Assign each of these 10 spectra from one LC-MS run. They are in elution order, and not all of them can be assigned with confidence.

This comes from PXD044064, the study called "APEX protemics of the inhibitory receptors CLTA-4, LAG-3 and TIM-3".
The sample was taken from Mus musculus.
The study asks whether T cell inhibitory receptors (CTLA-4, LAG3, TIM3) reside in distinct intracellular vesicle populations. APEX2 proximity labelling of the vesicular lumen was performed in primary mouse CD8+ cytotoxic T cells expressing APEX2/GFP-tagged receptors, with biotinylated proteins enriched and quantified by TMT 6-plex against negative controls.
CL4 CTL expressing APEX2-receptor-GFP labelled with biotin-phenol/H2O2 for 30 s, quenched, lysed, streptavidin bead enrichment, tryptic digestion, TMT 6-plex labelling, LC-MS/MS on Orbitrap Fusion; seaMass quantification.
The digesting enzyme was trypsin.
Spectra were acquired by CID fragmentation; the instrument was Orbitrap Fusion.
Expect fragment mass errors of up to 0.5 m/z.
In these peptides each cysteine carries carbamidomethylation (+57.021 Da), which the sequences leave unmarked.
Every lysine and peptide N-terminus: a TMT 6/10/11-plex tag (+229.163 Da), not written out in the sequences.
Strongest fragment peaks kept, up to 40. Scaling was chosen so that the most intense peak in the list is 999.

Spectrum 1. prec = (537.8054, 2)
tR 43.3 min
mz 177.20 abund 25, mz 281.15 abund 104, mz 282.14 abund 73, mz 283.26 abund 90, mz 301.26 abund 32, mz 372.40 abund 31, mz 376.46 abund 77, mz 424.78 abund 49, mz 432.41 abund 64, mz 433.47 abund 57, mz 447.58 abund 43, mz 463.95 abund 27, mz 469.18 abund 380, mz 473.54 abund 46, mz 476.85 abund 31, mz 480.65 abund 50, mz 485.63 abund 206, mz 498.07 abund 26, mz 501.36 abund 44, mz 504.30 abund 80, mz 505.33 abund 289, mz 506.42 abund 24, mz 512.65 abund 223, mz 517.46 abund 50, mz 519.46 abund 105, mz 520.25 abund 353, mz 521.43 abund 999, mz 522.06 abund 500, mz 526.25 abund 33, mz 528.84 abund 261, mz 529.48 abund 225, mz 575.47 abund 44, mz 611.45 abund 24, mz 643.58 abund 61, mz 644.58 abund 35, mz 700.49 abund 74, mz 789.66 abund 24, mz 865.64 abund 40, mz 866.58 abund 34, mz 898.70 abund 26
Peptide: no confident match

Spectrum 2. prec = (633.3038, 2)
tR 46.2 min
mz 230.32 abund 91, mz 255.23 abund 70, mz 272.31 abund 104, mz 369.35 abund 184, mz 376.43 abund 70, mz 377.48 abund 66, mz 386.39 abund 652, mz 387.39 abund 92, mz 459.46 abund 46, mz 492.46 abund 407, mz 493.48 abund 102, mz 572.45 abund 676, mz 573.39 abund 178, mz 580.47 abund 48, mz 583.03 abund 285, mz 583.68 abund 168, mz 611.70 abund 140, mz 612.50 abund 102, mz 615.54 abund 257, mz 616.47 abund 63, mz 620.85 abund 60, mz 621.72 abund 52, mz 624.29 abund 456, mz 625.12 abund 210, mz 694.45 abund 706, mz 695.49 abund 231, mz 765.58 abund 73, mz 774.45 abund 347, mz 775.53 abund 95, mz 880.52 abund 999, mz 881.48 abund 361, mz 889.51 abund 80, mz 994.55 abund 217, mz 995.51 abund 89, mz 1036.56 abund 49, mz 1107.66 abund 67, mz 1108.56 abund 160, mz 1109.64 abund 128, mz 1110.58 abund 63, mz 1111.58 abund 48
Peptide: FDSDADNPR [99%]
Matched peaks:
255.23 → y2-17
272.31 → y2
369.35 → y3-17
386.39 → y3
387.39 → y3 13C
492.46 → b2
493.48 → b2 13C
572.45 → y5
573.39 → y5 13C
624.29 → p-18^2+
694.45 → b4
695.49 → b4 13C
765.58 → b5
774.45 → y7
775.53 → y7 13C
880.52 → b6
881.48 → b6 13C
889.51 → y8
994.55 → b7
995.51 → b7 13C

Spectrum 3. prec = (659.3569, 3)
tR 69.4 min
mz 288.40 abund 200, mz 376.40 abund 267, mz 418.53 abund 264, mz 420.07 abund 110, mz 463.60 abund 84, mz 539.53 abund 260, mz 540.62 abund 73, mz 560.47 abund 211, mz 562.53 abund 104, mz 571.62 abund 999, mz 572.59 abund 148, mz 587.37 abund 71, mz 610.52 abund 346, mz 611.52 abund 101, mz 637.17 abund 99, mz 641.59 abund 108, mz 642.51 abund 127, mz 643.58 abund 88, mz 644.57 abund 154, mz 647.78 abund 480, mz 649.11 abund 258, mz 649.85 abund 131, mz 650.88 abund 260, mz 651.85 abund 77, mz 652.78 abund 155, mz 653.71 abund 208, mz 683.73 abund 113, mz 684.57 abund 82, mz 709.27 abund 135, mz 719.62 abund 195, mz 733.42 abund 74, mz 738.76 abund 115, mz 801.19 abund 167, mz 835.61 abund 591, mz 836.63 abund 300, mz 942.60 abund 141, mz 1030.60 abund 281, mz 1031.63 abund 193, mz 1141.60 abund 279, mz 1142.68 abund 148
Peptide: EVHSGVSTDPQAYK [99%]
Matched peaks:
376.40 → y1
418.53 → y5^2+
420.07 → b6^2+
463.60 → b7^2+
539.53 → y2
540.62 → y2 13C
562.53 → b9-18^2+
571.62 → b9^2+
610.52 → y3
611.52 → y3 13C
647.78 → y10^2+
653.71 → p-18^3+
719.62 → b12^2+
801.19 → b13^2+
835.61 → y5
836.63 → y5 13C
1141.60 → b9
1142.68 → b9 13C

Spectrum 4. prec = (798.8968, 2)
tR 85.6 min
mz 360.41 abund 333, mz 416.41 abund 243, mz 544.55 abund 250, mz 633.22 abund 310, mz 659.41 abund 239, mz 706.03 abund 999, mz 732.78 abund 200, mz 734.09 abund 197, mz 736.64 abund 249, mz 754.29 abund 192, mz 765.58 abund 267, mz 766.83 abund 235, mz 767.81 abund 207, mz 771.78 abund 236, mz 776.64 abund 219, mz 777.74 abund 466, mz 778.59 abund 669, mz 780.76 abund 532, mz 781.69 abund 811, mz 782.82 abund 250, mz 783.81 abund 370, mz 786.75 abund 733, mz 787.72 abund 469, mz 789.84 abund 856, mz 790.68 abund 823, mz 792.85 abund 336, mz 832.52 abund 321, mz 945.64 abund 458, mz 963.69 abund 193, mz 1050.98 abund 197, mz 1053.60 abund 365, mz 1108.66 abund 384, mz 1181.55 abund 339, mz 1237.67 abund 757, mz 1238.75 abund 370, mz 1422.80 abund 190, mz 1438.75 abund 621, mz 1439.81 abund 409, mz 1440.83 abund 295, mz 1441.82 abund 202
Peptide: WQCQLYEGQR [99%]
Matched peaks:
360.41 → y3
416.41 → b1
544.55 → b2
765.58 → y6
789.84 → p-18^2+
832.52 → b4
945.64 → b5
1053.60 → y8
1108.66 → b6
1181.55 → y9
1237.67 → b7
1238.75 → b7 13C
1422.80 → b9

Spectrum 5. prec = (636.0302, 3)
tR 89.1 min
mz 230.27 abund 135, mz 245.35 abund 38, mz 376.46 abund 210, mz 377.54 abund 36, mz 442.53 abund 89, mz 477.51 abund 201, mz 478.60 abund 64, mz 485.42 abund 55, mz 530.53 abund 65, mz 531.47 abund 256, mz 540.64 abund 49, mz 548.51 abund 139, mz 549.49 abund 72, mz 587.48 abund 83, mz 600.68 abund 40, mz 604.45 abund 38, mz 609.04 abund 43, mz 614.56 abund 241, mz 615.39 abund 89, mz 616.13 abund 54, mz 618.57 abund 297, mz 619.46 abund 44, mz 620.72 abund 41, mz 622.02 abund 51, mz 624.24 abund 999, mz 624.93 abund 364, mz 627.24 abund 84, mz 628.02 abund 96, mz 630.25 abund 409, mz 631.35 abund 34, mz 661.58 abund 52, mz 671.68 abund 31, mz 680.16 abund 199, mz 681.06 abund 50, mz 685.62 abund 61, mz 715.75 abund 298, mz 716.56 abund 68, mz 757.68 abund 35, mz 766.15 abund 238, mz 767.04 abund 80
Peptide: VIPQGADSTM[Oxidation]LATK [90%]
Matched peaks:
376.46 → y1
377.54 → y1 13C
442.53 → b2
477.51 → y2
478.60 → y2 13C
530.53 → y3-18
531.47 → y3-17
548.51 → y3
614.56 → b10-18^2+
620.72 → y10^2+
630.25 → p-18^3+
661.58 → y4
680.16 → b11^2+
715.75 → b12^2+
766.15 → b13^2+

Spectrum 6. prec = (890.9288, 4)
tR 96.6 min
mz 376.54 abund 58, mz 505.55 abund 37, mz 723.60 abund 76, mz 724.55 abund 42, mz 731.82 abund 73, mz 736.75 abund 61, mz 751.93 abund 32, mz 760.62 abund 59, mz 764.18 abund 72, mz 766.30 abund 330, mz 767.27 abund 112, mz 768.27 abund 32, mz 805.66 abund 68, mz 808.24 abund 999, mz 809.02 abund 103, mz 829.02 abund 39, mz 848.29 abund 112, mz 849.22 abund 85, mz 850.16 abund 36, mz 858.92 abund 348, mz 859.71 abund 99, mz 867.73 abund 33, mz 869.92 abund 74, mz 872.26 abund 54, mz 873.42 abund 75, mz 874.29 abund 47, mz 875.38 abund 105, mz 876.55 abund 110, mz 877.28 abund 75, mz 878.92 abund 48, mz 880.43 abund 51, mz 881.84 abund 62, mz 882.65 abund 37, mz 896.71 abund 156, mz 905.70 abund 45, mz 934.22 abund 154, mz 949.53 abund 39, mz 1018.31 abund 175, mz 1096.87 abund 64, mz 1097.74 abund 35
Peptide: NSMHVDM[Oxidation]ADEAYSIGPAPSQQSYLAM[Oxidation]EK [45%]; alternatively NSM[Oxidation]HVDMADEAYSIGPAPSQQSYLAM[Oxidation]EK [40%]
These differ only in where the modification sits.
Matched peaks (best match):
848.29 → y13^2+
876.55 → y14^2+
905.70 → b14^2+
934.22 → b15^2+
1018.31 → b17^2+

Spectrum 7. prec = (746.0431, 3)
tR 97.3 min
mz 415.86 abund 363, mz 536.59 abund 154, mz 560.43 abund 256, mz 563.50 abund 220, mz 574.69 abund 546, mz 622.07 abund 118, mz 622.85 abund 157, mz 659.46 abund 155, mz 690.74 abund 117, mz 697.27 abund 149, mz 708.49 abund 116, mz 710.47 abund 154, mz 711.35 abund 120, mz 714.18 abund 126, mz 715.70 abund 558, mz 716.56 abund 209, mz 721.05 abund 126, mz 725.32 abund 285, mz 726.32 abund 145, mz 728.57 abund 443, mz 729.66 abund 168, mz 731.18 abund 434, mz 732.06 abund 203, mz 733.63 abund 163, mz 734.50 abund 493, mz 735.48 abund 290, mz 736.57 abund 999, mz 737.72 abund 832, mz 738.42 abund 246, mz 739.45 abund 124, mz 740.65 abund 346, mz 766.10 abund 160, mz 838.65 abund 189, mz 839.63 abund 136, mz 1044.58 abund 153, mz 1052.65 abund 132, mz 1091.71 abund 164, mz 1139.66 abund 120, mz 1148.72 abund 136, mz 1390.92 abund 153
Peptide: no reliable match

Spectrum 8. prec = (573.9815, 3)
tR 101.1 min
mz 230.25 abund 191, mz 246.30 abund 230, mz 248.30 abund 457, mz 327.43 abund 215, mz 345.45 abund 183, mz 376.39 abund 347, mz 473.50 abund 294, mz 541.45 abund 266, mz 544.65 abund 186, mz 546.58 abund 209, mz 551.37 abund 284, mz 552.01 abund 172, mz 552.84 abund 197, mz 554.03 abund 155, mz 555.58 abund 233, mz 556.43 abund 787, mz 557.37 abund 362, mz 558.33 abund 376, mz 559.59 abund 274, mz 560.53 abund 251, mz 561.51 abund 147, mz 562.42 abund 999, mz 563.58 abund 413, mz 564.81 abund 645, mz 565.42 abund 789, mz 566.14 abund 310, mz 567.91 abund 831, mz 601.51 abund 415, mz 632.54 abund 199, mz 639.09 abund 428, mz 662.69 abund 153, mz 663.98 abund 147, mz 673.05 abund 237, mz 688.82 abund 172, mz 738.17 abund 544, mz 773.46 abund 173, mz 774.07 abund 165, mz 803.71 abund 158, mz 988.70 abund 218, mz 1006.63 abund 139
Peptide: VFGVDDGSLQQVAR [90%]
Matched peaks:
246.30 → y2
327.43 → y3-18
345.45 → y3
473.50 → y4
551.37 → b9-18^2+
601.51 → y5
632.54 → b4
688.82 → b11^2+
738.17 → b12^2+
773.46 → b13^2+
988.70 → b8-18
1006.63 → b8

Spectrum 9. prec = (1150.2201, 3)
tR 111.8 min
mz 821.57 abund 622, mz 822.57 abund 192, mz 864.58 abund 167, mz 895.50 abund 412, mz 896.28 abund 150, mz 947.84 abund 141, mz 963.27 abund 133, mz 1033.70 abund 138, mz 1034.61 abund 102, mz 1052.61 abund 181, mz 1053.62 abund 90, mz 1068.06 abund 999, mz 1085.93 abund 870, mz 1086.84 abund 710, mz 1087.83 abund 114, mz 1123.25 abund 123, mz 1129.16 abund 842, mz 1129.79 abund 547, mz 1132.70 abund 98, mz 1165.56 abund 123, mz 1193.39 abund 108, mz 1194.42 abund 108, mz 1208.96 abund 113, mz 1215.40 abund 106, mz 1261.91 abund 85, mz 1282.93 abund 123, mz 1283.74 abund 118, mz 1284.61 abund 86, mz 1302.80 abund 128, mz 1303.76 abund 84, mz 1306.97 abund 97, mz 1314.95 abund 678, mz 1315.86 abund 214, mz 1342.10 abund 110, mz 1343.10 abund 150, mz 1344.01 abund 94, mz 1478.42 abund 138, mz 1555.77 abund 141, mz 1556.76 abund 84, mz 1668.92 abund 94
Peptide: IYAEDPDNNFM[Oxidation]PGAGPLVHLSTPSADMSTR [90%]
Matched peaks:
821.57 → b5
822.57 → b5 13C
864.58 → y8
947.84 → y19^2+
1033.70 → b7
1034.61 → b7 13C
1052.61 → y10
1053.62 → y10 13C
1129.79 → b8-18
1165.56 → y11
1208.96 → y23^2+
1261.91 → b9
1302.80 → y12
1303.76 → y12 13C
1314.95 → y25^2+
1342.10 → b23^2+
1478.42 → b26^2+
1555.77 → b11
1556.76 → b11 13C
1668.92 → y16

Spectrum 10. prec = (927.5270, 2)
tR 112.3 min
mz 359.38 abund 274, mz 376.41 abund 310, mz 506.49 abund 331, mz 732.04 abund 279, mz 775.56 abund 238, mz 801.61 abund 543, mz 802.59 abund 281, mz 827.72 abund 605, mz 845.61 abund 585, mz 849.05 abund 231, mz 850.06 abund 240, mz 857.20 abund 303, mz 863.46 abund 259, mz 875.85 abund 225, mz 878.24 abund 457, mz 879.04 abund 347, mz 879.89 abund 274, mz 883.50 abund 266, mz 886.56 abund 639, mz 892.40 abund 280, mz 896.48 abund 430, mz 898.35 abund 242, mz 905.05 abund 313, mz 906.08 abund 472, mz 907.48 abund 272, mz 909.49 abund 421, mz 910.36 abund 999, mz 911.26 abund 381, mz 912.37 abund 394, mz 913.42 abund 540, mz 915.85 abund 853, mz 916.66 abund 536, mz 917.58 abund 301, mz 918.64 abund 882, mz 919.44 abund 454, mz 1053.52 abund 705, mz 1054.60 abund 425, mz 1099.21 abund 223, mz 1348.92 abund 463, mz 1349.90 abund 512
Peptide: EFPTAYDLQIAK [98%]
Matched peaks:
359.38 → b1 or y1-17
376.41 → y1
506.49 → b2
775.56 → b5
801.61 → y5
802.59 → y5 13C
916.66 → y6
917.58 → y6 13C
918.64 → p-18^2+
1053.52 → b7
1054.60 → b7 13C
1348.92 → y10